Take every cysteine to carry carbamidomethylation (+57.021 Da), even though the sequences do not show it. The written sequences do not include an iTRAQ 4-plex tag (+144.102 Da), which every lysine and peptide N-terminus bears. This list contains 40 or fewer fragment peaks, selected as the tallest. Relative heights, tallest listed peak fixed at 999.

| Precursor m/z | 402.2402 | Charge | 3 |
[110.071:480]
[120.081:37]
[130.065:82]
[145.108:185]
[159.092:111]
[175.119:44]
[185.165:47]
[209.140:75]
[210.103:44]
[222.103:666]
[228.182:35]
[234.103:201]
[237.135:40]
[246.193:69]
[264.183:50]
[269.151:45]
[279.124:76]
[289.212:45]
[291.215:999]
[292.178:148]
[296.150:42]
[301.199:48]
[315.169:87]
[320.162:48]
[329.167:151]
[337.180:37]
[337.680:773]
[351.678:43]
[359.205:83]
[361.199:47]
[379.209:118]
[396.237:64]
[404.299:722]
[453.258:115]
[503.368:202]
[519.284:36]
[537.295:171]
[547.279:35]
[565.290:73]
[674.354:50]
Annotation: 291.215: y1 +K, 404.299: y2 +I, 503.368: y3 +V, 292.178: b1 +F, 379.209: b2 +S, 565.290: b3 +W, 351.678: b4^2+ +H, 361.199: b2-18, 547.279: b3-18, 264.183: a1, 537.295: a3, 396.237: precursor-18^3+, 209.140: int. HV-28, 237.135: int. HV, 110.071: Imm-H, 120.081: Imm-F, 159.092: Imm-W, 145.108: tag ion
Assignment: FSWHVIK
Match confidence: firm, 99%
Close rivals: none in contention
Monoisotopic mass: 1203.7008 Da | Mass error: -1.7 ppm | Bond coverage: 6 of 6 | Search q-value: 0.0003 | Protein match: Glutathione reductase, mitochondrial (Gsr, P47791) | Residues whose order the peaks leave open: none

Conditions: The sample is from Mus musculus. Recorded for this sample: material: sperm; itraq mix: Cmtm4 knockout and wild type. The peptides come from proteins digested with trypsin. The experiment used Q Exactive as its mass spectrometer.